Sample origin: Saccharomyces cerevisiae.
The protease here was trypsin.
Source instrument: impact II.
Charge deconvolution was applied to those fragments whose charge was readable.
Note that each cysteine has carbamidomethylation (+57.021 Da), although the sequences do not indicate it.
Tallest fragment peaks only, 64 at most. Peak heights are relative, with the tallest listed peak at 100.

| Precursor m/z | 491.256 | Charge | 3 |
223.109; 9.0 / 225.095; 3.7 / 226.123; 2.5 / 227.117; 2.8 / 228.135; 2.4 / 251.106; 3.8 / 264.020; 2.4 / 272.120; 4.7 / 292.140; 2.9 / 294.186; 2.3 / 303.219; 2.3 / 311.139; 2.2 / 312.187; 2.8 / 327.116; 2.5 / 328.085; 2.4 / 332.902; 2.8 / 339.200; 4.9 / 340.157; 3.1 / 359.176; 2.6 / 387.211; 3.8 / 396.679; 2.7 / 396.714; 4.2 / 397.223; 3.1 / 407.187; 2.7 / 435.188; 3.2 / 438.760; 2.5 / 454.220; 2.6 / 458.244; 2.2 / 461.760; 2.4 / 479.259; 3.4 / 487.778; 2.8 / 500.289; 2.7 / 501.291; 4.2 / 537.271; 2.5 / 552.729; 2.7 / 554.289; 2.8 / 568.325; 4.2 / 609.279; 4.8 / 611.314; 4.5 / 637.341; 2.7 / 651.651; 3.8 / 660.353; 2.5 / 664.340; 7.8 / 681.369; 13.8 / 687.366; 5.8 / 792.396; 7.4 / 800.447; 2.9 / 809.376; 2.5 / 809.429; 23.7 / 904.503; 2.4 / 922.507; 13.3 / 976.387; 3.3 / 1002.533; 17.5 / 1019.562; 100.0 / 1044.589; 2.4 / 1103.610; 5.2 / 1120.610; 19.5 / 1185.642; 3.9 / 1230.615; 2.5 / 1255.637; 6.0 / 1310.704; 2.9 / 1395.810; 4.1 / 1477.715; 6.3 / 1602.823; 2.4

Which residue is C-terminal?
That is arginine (R).

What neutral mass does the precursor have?
1470.746 Da, from (m/z − 1.00728) × 3.

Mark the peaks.
y8 at 1019.56, y6 at 809.43, y9 at 1120.61, y8-NH3 at 1002.53, y5 at 681.37, y7 at 922.51, a2 at 223.11, y5-NH3 at 664.34, y6-NH3 at 792.40, b2 at 251.11, b4-H2O at 435.19, y7-H2O at 904.50, y7^2 at 461.76, y2 at 303.22

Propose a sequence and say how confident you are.
YSTTPLQNTYKR
Assignment confidence: 0.99